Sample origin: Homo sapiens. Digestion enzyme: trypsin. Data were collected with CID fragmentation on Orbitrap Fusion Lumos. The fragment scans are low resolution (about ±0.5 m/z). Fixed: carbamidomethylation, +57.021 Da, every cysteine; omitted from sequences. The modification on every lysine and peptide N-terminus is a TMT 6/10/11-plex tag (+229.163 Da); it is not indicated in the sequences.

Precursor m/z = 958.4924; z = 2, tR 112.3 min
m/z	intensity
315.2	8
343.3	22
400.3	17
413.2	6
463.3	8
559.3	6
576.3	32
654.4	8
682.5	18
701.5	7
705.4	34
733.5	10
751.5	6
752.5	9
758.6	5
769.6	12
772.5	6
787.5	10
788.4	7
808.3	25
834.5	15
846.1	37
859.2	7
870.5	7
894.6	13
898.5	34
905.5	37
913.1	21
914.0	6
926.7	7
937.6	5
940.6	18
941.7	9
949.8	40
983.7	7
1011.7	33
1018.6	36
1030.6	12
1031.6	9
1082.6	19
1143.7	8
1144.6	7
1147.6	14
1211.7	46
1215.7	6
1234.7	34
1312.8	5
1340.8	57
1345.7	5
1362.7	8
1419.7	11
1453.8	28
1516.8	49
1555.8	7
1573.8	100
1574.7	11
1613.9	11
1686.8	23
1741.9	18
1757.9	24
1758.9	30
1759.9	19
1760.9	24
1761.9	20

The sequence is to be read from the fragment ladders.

The neutral mass calculated from the precursor m/z 958.4924 and charge 2+ is 1914.970 Da.

Reading from the C-terminal end, the y series starts at water plus a proton (19.018):
y? 463.3: +444.3 = possibly K(+229.16) + S (order not shown)
y? 576.3: +113.0 = L/I
y? 705.4: +129.1 = E
y? 834.5: +129.1 = E
y? 905.5: +71.0 = A
y? 1018.6: +113.1 = L/I
y? 1147.6: +129.0 = E
y? 1234.7: +87.1 = S
y? 1362.7: +128.0 = Q
y? 1419.7: +57.0 = G
y? 1516.8: +97.1 = P
y? 1573.8: +57.0 = G
Whole peptide (MH+) minus the last y ion: 342.2 = L/I with the terminal +229.16

The b-ion series, read from the N-terminus, with a start of 1.007 (one proton):
b1 343.3: +342.3 = L/I with the terminal +229.16
b2 400.3: +57.0 = G
b? 682.5: +282.2 = a gap of unknown composition
b? 769.6: +87.1 = S
b? 898.5: +128.9 = E
b? 1011.7: +113.2 = L/I
b? 1082.6: +70.9 = A
b? 1211.7: +129.1 = E
b? 1340.8: +129.1 = E
b? 1453.8: +113.0 = L/I
b? 1613.9: +160.1 = C(+57.02)
b? 1741.9: +128.0 = Q
The whole peptide (MH+ - H2O) lies 156.1 above the last b ion, matching R

The matched peptide reads LGPGQSEIAEELCQR and has a calculated mass of 1914.967 Da. Caveat: nothing in these steps tells L from I.

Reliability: confident
What each peak is:
y3	463.3
y4	576.3
y5	705.4
y6	834.5
y7	905.5
y8	1018.6
y9	1147.6
y10	1234.7
y11	1362.7
y12	1419.7
y13	1516.8
y14	1573.8
y14^2	787.5
b1	343.3
b2	400.3
b5	682.5
b6	769.6
b7	898.5
b8	1011.7
b9	1082.6
b10	1211.7
b11	1340.8
b12	1453.8
b13	1613.9
b14	1741.9
y4-17	559.3
y11-17	1345.7
y12-18^2	701.5
y14-18	1555.8
b6-18	751.5
b6-17	752.5
a1	315.2
a5	654.4
a7	870.5
a8	983.7
a11	1312.8
prec-18^2	949.8
y14 iso1	1574.7